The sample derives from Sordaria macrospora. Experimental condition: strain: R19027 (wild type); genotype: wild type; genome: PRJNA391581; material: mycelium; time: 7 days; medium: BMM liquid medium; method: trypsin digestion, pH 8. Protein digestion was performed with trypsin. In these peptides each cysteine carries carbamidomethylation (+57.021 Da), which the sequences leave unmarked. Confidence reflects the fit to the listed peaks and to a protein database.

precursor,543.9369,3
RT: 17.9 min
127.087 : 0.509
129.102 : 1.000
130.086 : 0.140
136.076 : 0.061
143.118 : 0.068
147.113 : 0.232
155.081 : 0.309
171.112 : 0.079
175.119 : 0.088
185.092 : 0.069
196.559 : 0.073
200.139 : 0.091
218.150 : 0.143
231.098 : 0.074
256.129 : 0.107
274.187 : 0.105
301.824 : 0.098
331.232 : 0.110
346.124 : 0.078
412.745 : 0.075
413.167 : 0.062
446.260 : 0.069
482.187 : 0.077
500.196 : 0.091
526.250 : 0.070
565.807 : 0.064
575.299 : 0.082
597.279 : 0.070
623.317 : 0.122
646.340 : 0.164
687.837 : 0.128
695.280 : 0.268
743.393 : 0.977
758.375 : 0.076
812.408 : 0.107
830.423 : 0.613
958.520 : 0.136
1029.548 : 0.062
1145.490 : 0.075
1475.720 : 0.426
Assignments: {"147.113": "y1 +K", "218.150": "y2 +A", "331.232": "y3 +L", "446.260": "y4 +D", "575.299": "y5 +E", "646.340": "y6 +A", "743.393": "y7 +P", "830.423": "y8 +S", "958.520": "y9 +K", "1029.548": "y10 +A", "565.807": "y11²⁺ +T", "623.317": "y12²⁺ +D", "687.837": "y13²⁺ +E", "1475.720": "y14 +T", "155.081": "b2 +GP", "256.129": "b3 +T", "500.196": "b5 +ED", "129.102": "y1-H2O", "130.086": "y1-NH3", "200.139": "y2-H2O", "812.408": "y8-H2O", "482.187": "b5-H2O", "127.087": "a2", "185.092": "SP internal", "231.098": "TE internal", "346.124": "TED internal", "413.167": "PAED internal", "526.250": "PAEDL internal"}
What it could be:
  GPTEDTAKSPAEDLAK (confidence 99%)
Elemental formula: C68H112N18O28
Error: -0.3 ppm
Bond coverage: 14 of 15
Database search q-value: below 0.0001
From protein: Uncharacterized protein (SMACR_07660, A0A8S8ZEJ4)
Position in protein: 139-154
Precursor neutral mass: 1628.789 Da